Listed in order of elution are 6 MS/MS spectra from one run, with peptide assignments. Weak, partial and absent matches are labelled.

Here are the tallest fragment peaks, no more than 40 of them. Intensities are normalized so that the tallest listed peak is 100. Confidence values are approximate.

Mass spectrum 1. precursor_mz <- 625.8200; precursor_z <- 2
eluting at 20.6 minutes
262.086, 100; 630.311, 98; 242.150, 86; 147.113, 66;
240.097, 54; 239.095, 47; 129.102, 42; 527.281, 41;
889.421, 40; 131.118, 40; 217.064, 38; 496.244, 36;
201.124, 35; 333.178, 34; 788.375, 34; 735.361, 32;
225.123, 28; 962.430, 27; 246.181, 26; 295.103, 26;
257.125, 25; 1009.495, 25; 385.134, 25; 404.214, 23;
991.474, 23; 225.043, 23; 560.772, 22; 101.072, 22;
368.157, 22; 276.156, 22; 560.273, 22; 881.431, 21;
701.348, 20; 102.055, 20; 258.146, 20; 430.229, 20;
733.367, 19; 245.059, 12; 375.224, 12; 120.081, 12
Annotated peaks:
147.113  y1+ +K
276.156  y2+ +E
333.178  y3+ +G
430.229  y4+ +P
527.281  y5+ +P
881.431  y8+ +Q(deam)QP
1009.495  y9+ +Q
242.150  b2+ +IQ
129.102  y1-H2O+
258.146  y2-H2O+
735.361  y7-NH3+
496.244  y9-H2O++
560.273  y10-H2O++
560.772  y10-NH3++
225.123  b2-NH3+
101.072  Q immonium
102.055  E immonium
Candidate sequences: {"IQQQ(deam)QPPPGEK": 0.85, "IQQQQ(deam)PPPGEK": 0.10}
Positional isomers that this scan does not fully resolve.
Modified residues: deamidation on Q4 | Chemical formula: C54H87N15O19 | Calculated monoisotopic mass: 1249.6303 Da

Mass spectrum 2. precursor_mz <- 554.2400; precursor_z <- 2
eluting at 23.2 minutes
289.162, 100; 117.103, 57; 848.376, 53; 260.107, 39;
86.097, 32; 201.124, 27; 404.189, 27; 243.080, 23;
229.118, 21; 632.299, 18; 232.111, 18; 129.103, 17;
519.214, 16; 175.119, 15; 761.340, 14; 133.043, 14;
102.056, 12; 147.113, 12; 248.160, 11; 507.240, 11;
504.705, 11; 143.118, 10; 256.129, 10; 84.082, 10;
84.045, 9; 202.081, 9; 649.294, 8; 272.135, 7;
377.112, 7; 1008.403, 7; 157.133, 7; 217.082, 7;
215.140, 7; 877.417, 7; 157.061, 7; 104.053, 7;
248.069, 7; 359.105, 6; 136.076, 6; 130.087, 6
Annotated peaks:
175.119  y1+ +R
289.162  y2+ +N
404.189  y3+ +N(deam)
519.214  y4+ +D
632.299  y5+ +L
761.340  y6+ +E
848.376  y7+ +S
1008.403  y8+ +C(cam)
504.705  y8++
260.107  b2+ +VC(cam)
272.135  y2-NH3+
232.111  a2+
201.124  internal LD-CO
217.082  internal SE
229.118  internal LD
248.069  internal C(cam)S
359.105  internal C(cam)SE-H2O
377.112  internal C(cam)SE
84.045  E-H2O immonium
86.097  L/I immonium
102.056  E immonium
133.043  C(cam) immonium
Candidate sequences: {"VC(cam)SELDN(deam)NR": 0.99}
Modified residues: carbamidomethylation on C2 and deamidation on N7 | Chemical formula: C42H70N14O19S | Calculated monoisotopic mass: 1106.4662 Da

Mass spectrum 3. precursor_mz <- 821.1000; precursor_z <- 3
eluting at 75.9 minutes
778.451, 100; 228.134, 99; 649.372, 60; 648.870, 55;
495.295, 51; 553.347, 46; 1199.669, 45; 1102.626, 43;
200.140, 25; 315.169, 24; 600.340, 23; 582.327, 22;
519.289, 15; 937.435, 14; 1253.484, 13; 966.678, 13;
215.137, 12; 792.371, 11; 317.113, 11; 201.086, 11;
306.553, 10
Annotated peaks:
495.295  y5+
582.327  y6+ +S
778.451  y8+ +PV
1102.626  y11+ +PQV
1199.669  y12+ +P
600.340  y12++
648.870  y13++ +P
228.134  b2+ +NL
315.169  b3+ +S
200.140  a2+
649.372  y13++ M+1
Candidate sequences: {"NLSPTPASPNQGPPPQVPVSPGPPK via the M+1 peak": 0.75, "NLSPTPASPN(deam)QGPPPQVPVSPGPPK": 0.05, "NLSPTPASPNQ(deam)GPPPQVPVSPGPPK": 0.05}

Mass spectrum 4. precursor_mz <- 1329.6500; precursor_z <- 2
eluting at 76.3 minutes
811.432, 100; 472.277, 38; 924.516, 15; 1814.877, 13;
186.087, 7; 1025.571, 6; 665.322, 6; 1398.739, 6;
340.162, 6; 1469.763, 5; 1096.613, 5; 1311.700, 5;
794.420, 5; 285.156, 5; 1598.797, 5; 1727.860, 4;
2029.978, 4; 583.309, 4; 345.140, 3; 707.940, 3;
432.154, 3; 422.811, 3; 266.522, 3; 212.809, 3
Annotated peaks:
472.277  y4+
811.432  y7+ +PNQ
924.516  y8+ +L
1025.571  y9+ +T
1096.613  y10+ +A
1311.700  y12+ +SQ
1398.739  y13+ +S
1469.763  y14+ +A
1598.797  y15+ +E
1727.860  y16+ +E
1814.877  y17+ +S
186.087  b2+ +GQ
285.156  b3+ +V
583.309  y5-NH3+
794.420  y7-NH3+
340.162  internal PNQ
345.140  internal SQE
665.322  internal PNQPVE
Candidate sequences: {"GQVSQETLSEEASSQATLPNQPVEK via the M+1 peak": 0.90}
Modified residues: none | Chemical formula: C110H181N31O45 | Calculated monoisotopic mass: 2656.2828 Da

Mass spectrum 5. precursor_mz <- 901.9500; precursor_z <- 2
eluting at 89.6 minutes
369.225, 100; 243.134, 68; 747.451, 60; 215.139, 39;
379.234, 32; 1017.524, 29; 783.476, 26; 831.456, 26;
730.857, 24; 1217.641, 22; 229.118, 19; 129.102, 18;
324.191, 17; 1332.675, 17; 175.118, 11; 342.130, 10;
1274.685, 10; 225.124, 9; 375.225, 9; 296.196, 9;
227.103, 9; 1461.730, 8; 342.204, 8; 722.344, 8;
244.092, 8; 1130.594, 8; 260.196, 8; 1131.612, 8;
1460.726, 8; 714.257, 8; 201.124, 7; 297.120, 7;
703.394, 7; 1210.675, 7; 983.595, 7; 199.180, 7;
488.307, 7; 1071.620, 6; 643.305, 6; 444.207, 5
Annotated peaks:
260.196  y2+ +LK
375.225  y3+ +D
488.307  y4+ +I
703.394  y6+ +TN
831.456  y8+ +GA
1017.524  y10+ +DA
1130.594  y11+ +L
1217.641  y12+ +S
1332.675  y13+ +N(deam)
1461.730  y14+ +E
243.134  b2+ +EL
342.204  b3+ +V
129.102  y1-H2O+
722.344  y14-H2O++
225.124  b2-H2O+
324.191  b3-H2O+
215.139  a2+
201.124  internal SL
229.118  internal VE
244.092  internal DAG
444.207  internal TNID
Candidate sequences: {"ELVEN(deam)SLDAGATNIDLK": 0.90}
Modified residues: deamidation on N5 | Chemical formula: C76H127N19O31 | Calculated monoisotopic mass: 1801.8945 Da

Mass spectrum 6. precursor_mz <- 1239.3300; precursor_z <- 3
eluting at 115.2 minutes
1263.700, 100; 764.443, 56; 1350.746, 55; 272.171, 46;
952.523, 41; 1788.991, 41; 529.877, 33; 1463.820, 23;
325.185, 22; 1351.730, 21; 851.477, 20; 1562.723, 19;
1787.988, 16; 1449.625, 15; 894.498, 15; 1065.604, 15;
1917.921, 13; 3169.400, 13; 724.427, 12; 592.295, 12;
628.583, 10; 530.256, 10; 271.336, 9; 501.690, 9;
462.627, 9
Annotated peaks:
272.171  y2+ +PR
764.443  y7+
851.477  y8+ +S
952.523  y9+ +T
1065.604  y10+ +I
1263.700  y12+ +PT
1350.746  y13+ +S
1463.820  y14+ +L
1787.988  y17+ +PQV
894.498  y17++
724.427  b7+
325.185  internal PQV
1788.991  y17+ M+1
Candidate sequences: {"EVTPILAQTQSSGPQTSTTPQVLSPTITSPPNALPR via the M+1 peak": 0.85}
Modified residues: none | Chemical formula: C161H268N44O56 | Calculated monoisotopic mass: 3713.9476 Da

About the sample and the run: The sample was obtained from Homo sapiens. Sample conditions: material: cord blood-derived erythroid cells; method: label-free, Q Exactive. Cleaved with trypsin. Precursor fragmentation: HCD.